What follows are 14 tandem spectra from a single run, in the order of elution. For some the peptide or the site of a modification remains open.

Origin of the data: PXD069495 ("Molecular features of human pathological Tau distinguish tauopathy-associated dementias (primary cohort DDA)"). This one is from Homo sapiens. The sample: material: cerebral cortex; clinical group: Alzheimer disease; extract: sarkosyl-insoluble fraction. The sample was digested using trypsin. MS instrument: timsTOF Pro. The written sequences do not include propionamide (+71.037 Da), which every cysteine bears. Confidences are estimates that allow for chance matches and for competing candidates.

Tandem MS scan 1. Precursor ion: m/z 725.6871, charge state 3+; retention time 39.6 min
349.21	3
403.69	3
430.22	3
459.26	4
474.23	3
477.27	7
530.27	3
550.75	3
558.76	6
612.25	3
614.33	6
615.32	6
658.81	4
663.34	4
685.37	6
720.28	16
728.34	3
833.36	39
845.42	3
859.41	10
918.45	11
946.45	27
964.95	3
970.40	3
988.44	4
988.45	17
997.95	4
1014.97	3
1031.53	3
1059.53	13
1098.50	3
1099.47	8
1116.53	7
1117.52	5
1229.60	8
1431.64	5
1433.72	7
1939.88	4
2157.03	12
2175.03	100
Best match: MRECELLLQECAHQTTK (secure, 99%)
Modifications: only the fixed ones; Neutral mass: 2174.039 Da
Peaks accounted for:
349.21,y3
459.26,y4-H2O
477.27,y4
530.27,b8++
558.76,y9++
614.33,y5
658.81,b10++
663.34,y11-NH3++
685.37,y6
720.28,b5
833.36,b6
859.41,y7
918.45,a7
946.45,b7
988.45,y8
1014.97,b16++
1031.53,a8
1059.53,b8
1098.50,y9-H2O
1099.47,y9-NH3
1116.53,y9
1229.60,y10
2175.03,p

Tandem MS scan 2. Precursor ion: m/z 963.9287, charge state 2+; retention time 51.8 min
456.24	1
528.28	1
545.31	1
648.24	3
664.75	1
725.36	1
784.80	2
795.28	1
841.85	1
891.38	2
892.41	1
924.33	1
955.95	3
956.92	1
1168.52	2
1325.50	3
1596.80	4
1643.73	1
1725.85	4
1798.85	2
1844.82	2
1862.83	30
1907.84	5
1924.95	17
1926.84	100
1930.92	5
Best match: HM(ox)SEFM(ox)ECNLNELVK (probable, 90%)
Modifications: oxidation on M2 and oxidation on M6; Neutral mass: 1925.843 Da
Peaks accounted for:
648.24,b5
784.80,b12++
795.28,b6
924.33,b7
1325.50,b10
1926.84,p

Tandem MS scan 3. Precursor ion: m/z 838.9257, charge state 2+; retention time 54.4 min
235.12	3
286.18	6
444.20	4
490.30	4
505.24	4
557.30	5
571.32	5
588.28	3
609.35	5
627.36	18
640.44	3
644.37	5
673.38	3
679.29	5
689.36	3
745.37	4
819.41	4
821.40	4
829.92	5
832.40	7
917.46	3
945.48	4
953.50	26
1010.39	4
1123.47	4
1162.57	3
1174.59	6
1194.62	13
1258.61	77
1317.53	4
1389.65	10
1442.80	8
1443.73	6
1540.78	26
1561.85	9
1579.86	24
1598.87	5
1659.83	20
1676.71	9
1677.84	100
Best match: QVFQQTISCPEGLR (probable, 90%)
Modifications: only the fixed ones; Neutral mass: 1675.837 Da
Peaks accounted for:
571.32,y5
745.37,y6
829.92,p-H2O++
832.40,y7
945.48,y8
1174.59,y10
1389.65,b12

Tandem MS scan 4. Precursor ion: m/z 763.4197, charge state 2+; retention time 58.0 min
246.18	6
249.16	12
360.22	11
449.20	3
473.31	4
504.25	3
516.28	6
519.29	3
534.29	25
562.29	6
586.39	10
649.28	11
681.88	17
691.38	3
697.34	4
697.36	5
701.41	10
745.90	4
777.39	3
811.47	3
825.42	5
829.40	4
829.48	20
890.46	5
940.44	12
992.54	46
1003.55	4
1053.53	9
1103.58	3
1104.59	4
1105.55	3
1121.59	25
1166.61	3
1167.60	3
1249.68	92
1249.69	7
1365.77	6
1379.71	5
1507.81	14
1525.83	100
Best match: YLKEYQDLLNVK (secure, 99%)
Modifications: none; Neutral mass: 1524.825 Da
Peaks accounted for:
246.18,y2
249.16,a2
360.22,y3
473.31,y4
516.28,b4-H2O
534.29,b4
586.39,y5
681.88,y11++
697.36,b5
701.41,y6
811.47,y7-H2O
825.42,b6
829.48,y7
940.44,b7
992.54,y8
1053.53,b8
1103.58,y9-H2O
1104.59,y9-H2O isotope
1121.59,y9
1166.61,b9
1167.60,b9 isotope
1249.68,y10
1379.71,b11
1525.83,p

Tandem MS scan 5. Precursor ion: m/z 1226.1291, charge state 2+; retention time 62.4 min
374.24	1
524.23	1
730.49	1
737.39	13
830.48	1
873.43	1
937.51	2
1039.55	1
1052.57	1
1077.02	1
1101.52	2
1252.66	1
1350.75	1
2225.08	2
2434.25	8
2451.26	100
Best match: LIEESSVDEVVVTNTVPHEVQK (probable, 90%)
Modifications: none; Neutral mass: 2450.244 Da
Peaks accounted for:
374.24,y3
737.39,y6
873.43,b8
937.51,y8
1101.52,b10
1350.75,y12
2225.08,y20
2451.26,p

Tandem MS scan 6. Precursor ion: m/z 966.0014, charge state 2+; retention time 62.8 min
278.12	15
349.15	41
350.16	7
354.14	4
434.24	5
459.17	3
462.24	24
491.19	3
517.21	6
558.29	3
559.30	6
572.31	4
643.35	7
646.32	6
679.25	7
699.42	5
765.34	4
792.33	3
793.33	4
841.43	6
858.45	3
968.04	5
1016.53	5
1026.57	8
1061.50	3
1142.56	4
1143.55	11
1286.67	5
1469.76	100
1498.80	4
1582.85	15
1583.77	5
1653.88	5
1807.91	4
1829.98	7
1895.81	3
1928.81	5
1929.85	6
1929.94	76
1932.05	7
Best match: NYALPSPATTEGGSLTPVR (probable, 90%)
Modifications: none; Neutral mass: 1929.988 Da
Peaks accounted for:
278.12,b2
349.15,b3
434.24,a4
462.24,b4
559.30,b5
643.35,y13++
646.32,b6
1016.53,y10
1469.76,y15
1582.85,y16
1653.88,y17

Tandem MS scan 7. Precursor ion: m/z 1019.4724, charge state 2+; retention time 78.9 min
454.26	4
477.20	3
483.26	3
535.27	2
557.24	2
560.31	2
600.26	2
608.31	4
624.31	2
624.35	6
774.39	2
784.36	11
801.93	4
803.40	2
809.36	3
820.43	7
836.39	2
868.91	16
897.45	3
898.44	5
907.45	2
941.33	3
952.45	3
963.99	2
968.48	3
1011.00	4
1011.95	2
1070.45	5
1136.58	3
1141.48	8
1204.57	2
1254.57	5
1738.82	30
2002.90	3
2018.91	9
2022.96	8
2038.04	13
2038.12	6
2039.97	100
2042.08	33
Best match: WDPTGNLLASCSDDMTLK (probable, 90%)
Modifications: only the fixed ones; Neutral mass: 2036.930 Da
Peaks accounted for:
557.24,b5
784.36,b7
809.36,y7
868.91,y16++
897.45,b8
968.48,b9
1070.45,y9
1141.48,y10
1254.57,y11

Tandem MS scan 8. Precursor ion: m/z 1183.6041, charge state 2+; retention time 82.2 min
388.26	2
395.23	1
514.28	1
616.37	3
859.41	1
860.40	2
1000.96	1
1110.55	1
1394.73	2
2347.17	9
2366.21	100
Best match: EAIVTSEELGQDLEHVEVLQK (probable, 90%)
Modifications: none; Neutral mass: 2365.194 Da
Peaks accounted for:
388.26,y3
395.23,b4-H2O
514.28,b5
616.37,y5
859.41,b8
1110.55,b20++
1394.73,y12
2366.21,p

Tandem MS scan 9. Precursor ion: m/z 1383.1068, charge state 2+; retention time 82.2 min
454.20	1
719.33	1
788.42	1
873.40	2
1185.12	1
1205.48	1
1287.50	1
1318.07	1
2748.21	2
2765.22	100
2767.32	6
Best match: GIGSPSTDASASDVHGNFAFEGIGDEDL (uncertain, 60%) / anything else (uncertain, 40%)
Neutral mass: 2764.199 Da
Peaks accounted for:
873.40,b10
2765.22,p

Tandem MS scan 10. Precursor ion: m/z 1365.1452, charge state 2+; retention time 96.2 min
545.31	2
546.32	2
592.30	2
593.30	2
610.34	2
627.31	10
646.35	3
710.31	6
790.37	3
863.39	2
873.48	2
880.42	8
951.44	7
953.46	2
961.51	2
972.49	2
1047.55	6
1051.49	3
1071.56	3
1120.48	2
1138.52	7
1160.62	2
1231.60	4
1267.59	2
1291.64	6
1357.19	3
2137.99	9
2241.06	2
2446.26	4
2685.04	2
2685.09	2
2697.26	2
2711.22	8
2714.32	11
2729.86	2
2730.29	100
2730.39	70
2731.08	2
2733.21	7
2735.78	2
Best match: VDYLTPDFPSLSYPNYYTLM(ox)TGR (uncertain, 60%) / anything else (uncertain, 40%)
Neutral mass: 2728.276 Da
Peaks accounted for:
592.30,b5
593.30,y5
951.44,b8
1231.60,y10
2137.99,y18

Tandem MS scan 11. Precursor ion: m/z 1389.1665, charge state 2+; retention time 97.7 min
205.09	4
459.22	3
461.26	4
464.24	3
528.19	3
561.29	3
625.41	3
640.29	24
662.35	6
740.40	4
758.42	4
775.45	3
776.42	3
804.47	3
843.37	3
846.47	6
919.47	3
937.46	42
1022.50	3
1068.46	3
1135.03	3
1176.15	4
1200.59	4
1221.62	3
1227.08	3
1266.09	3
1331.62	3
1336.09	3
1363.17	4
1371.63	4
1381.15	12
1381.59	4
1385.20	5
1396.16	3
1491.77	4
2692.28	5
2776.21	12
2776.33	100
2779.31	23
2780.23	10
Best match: TTFVNVIASGQFSEDMIPTVGFNM(ox)R (uncertain, 60%) / anything else (uncertain, 40%)
Neutral mass: 2776.318 Da
Peaks accounted for:
640.29,y5
662.35,b6
758.42,b7-NH3
775.45,b7
846.47,b8
937.46,y8

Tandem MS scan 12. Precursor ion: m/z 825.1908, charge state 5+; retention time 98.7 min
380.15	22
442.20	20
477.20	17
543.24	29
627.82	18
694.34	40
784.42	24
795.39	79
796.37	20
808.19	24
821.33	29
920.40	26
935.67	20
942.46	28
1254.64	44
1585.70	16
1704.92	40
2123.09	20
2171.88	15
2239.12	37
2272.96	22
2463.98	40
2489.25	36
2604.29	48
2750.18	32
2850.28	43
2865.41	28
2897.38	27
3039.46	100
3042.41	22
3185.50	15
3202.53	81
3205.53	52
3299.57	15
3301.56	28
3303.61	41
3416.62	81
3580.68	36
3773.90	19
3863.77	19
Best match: SPQETYDVYCYVDHLDGDVFHLTVPSKFTFEEAAK (probable, 90%)
Modifications: only the fixed ones; Neutral mass: 4120.918 Da
Peaks accounted for:
380.15,internal TYD
442.20,b4
477.20,internal FEEA
543.24,b5
627.82,y11++
694.34,y6
784.42,y14++
795.39,y7
821.33,b7
920.40,b8
942.46,y8
1254.64,y11
1704.92,y15
2123.09,y19
2171.88,b18
2850.28,b24-H2O
2865.41,y25
3039.46,y26
3185.50,y27-NH3
3202.53,y27
3301.56,y28
3416.62,y29

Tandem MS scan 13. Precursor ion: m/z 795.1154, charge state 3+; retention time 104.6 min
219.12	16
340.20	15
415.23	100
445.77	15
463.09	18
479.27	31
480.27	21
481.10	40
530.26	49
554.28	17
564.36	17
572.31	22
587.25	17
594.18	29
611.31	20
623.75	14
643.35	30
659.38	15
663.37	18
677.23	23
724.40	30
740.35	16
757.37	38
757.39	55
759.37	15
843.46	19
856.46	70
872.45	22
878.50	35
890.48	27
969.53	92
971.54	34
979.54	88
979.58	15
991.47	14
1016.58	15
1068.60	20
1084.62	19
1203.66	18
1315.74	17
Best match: FALIFPDLVEGLVLVNIDPNGK (probable, 90%)
Modifications: none; Neutral mass: 2382.324 Da
Peaks accounted for:
219.12,b2
415.23,y4
530.26,y5
611.31,internal PDLVEG
643.35,y6
740.35,y7-NH3
757.39,y7
856.46,y8
969.53,y9
1016.58,b9
1068.60,y10
1315.74,b12

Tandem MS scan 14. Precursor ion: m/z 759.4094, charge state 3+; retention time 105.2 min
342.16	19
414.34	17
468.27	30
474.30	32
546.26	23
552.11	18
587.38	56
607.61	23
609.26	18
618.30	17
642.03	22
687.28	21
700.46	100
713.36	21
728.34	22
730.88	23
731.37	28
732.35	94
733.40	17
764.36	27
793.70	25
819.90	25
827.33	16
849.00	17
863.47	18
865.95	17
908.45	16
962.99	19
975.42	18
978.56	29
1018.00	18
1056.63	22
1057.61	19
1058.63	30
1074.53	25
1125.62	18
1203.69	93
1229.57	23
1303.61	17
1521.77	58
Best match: QTVSMAINEVFNELILDVLK (probable, 90%)
Modifications: none; Neutral mass: 2275.206 Da
Peaks accounted for:
474.30,y4
587.38,y5
618.30,b6
700.46,y6
713.36,b7-H2O
731.37,b7
1056.63,y9
1203.69,y10